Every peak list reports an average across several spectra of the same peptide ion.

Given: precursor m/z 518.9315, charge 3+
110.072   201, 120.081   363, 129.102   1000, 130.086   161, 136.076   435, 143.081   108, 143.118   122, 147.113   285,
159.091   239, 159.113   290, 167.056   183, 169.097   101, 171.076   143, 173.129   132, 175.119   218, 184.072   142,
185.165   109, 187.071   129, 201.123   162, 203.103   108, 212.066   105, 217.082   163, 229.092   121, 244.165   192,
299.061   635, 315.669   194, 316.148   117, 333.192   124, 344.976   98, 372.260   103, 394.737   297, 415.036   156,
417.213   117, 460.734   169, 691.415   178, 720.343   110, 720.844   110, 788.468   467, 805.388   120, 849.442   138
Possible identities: {"GGSTSEFTPGYVKPK": "90%"}
Modified residues: none
Elemental formula: C70H107N17O23
Monoisotopic mass: 1553.7726 Da
Cleavages seen: 5 of 14
Ions assigned: 147.113 (y1), 244.165 (y2), 372.260 (y3), 691.415 (y6), 788.468 (y7), 394.737 (y7(2+)), 129.102 (y1-H2O), 130.086 (y1-NH3), 184.072 (b3-H2O), 417.213 (int(PGYV)), 120.081 (immonium F), 136.076 (immonium Y)

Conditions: Sample from Escherichia coli. These are HCD spectra.